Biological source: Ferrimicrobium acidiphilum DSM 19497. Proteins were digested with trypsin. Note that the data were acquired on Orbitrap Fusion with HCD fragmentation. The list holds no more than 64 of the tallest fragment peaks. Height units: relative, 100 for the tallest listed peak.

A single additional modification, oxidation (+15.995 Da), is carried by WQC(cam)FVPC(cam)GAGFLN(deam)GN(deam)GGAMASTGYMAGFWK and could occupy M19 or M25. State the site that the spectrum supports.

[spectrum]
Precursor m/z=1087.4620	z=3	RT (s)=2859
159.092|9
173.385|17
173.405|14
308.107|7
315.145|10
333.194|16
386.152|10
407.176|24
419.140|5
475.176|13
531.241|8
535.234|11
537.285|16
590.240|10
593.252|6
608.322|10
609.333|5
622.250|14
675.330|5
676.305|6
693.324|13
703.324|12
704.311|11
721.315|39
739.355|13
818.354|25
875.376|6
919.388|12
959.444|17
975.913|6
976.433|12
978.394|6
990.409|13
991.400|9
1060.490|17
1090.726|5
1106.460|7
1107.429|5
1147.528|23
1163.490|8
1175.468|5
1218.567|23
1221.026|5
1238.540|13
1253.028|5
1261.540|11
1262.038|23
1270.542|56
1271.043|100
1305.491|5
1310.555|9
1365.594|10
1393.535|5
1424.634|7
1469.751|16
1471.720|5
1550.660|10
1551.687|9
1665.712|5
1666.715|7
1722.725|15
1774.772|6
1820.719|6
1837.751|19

y8 at 959.444, y10 at 1147.528 and y11 at 1218.567 can be explained by M19 but not by M25. M19 carries the modification: WQC(cam)FVPC(cam)GAGFLN(deam)GN(deam)GGAM(ox)ASTGYMAGFWK.

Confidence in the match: 0.95
Annotated peaks:
mz,ion
159.092,immonium W
308.107,int. C(cam)F
315.145,b2
333.194,y2
386.152,int. PC(cam)GA
407.176,int. C(cam)FV
475.176,b3
535.234,int. QC(cam)FV
537.285,y4
590.240,int. PC(cam)GAGF
608.322,y5
622.250,b4
693.324,a5
721.315,b5
739.355,y6
818.354,b6
919.388,y18^2
959.444,y8
975.913,y19^2
978.394,b7
1060.490,y9
1106.460,b9
1147.528,y10
1163.490,b10
1218.567,y11
1238.540,y25-CH4SO^2
1261.540,y25-H2O^2
1262.038,y25-NH3^2
1270.542,y25^2
1271.043,y25^2 13C
1310.555,b11
1365.594,y12
1550.660,y15
1665.712,y16
1666.715,y16 13C
1722.725,y17
1820.719,y18-NH3
1837.751,y18